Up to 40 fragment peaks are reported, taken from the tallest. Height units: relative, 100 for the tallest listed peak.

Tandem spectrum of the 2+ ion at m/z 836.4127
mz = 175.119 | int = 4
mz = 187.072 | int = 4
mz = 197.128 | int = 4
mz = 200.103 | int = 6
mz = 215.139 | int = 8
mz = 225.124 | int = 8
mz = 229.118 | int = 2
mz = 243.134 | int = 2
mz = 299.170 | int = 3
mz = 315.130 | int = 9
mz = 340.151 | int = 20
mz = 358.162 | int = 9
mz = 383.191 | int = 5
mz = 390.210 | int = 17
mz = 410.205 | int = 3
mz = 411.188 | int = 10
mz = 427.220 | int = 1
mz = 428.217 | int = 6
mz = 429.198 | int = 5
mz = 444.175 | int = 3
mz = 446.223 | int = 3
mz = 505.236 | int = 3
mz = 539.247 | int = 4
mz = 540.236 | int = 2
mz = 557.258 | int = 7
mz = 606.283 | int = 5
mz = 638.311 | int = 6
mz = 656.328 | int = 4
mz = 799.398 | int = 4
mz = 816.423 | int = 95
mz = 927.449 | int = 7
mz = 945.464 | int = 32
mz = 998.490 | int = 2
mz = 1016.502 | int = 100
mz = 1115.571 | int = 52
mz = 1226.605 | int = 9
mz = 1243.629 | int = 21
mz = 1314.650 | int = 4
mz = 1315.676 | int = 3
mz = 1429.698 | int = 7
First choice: ELDAQVAEPITDSQR
Reliability: 0.99
Not ruled out: nothing close
Mods: none | Molecular formula: C69H114N20O28 | Theoretical neutral mass: 1670.8111 Da | Error: -0.2 ppm | Share of listed intensity explained: 95% | Backbone bonds with an ion: 11 of 14 | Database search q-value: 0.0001 | From protein: Synaptosomal-associated protein 29 (LOC113503064, A0A7E5WKM0) | Protein positions: 189-203 | Species: Trichoplusia ni | Order not fixed by the main ion series: E1-L2, P9-I10, S13-Q14
Fragment ions: 175.119 (y1) | 187.072 (internal DA) | 200.103 (internal AQ) | 215.139 (a2) | 225.124 (b2-H2O) | 229.118 (internal LD) | 243.134 (b2) | 299.170 (internal AQV) | 315.130 (internal DAQ) | 340.151 (b3-H2O) | 358.162 (b3) | 390.210 (y3) | 411.188 (b4-H2O) | 427.220 (internal PITD) | 428.217 (internal LDAQ) | 429.198 (b4) | 505.236 (y4) | 539.247 (b5-H2O) | 540.236 (b5-NH3) | 557.258 (b5) | 606.283 (y5) | 638.311 (b6-H2O) | 656.328 (b6) | 799.398 (y7-NH3) | 816.423 (y7) | 927.449 (y8-H2O) | 945.464 (y8) | 998.490 (y9-H2O) | 1016.502 (y9) | 1115.571 (y10) | 1226.605 (y11-NH3) | 1243.629 (y11) | 1429.698 (y13)

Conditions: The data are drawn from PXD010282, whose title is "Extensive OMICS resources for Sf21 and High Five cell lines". The study's record names Spodoptera frugiperda and Trichoplusia ni. Recorded for this sample: strain: High Five; material: cells; extract: tryptic peptides, high pH reversed-phase prefractionated; method: MaxQuant Andromeda peak list, HCD FTMS. The digest was prepared with trypsin. Processing: isotope clusters collapsed and converted to charge 1; other peaks left as measured.